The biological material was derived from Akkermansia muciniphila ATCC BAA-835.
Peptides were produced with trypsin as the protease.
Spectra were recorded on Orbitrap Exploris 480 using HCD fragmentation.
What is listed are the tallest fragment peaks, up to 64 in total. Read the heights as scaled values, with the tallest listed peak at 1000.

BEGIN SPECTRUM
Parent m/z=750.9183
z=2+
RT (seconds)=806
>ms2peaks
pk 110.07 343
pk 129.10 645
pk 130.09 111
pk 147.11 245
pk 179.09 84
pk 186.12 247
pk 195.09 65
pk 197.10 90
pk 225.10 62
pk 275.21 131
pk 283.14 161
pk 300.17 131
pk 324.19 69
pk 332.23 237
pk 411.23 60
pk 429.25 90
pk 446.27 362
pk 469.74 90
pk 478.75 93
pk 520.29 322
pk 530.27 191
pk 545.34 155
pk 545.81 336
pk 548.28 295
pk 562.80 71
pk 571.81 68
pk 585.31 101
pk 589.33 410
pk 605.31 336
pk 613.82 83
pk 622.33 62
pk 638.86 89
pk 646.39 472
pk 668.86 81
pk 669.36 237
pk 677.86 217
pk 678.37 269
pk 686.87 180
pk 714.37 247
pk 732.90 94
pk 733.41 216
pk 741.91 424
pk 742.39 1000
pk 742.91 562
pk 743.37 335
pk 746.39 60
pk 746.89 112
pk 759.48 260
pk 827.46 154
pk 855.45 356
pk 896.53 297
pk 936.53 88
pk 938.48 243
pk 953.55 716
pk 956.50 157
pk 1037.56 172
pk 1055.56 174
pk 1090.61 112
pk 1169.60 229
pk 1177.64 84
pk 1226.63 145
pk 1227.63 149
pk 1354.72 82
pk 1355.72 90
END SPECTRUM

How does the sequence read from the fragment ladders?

The uncharged mass of the precursor at m/z 750.9183 (2+) is 1499.822 Da.

y ions in order from the C-terminus, measured from water plus a proton (19.018):
y1 147.11: +128.09 = K
y2 275.21: +128.10 = K
y3 332.23: +57.02 = G
y4 446.27: +114.04 = N
y5 545.34: +99.07 = V
y6 646.39: +101.05 = T
y7 759.48: +113.09 = L/I
y8 896.53: +137.05 = H
y9 953.55: +57.02 = G
y10 1090.61: +137.06 = H
y11 1177.64: +87.03 = S
What remains between the final y ion and the whole peptide (MH+)? 323.19 = a stretch that the mass alone does not identify

Here is the b series, read from the N-terminus and starting from a proton (1.007):
b(n) 324.19: +323.18 = a stretch that the mass alone does not identify
b(n) 411.23: +87.04 = S
b(n) 548.28: +137.05 = H
b(n) 605.31: +57.03 = G
b(n) 855.45: +250.14 = a gap that may be H + L/I (this step gives no order)
b(n) 956.50: +101.05 = T
b(n) 1055.56: +99.06 = V
b(n) 1169.60: +114.04 = N
b(n) 1226.63: +57.03 = G
b(n) 1354.72: +128.09 = K
Last b ion to MH+ minus water: 128.10 = K

What the steps support is <323.18>SHGHLTVNGKK; they leave the rest open. Each L may be isoleucine.

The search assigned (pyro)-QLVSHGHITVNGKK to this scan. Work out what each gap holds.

- (pyro)-QLV: calculated 323.185, observed 323.18
Its calculated mass is 1499.821 Da, and the precursor gives 1499.822.

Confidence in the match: 0.99
Peak identities: imm(H) 110.07, y1-H2O 129.10, y1-NH3 130.09, y1 147.11, internal GK 186.12, internal HG 195.09, internal SH-CO 197.10, internal SH 225.10, y2 275.21, internal NGK 300.17, b3 324.19, y3 332.23, b4 411.23, y4-NH3 429.25, y4 446.27, b9-H2O^2 469.74, b9^2 478.75, a5 520.29, b5-H2O 530.27, y5 545.34, y10^2 545.81, b5 548.28, b11^2 585.31, y11^2 589.33, b6 605.31, b12^2 613.82, y12^2 638.86, y6 646.39, b13-H2O^2 668.86, b13-NH3^2 669.36, b13^2 677.86, b13^2+i 678.37, p-H2O^2 741.91, y7 759.48, a8 827.46, b8 855.45, y8 896.53, y9-NH3 936.53, b9-H2O 938.48, y9 953.55, b9 956.50, b10-H2O 1037.56, b10 1055.56, y10 1090.61, b11 1169.60, y11 1177.64, b12 1226.63, b12+i 1227.63, b13 1354.72, b13+i 1355.72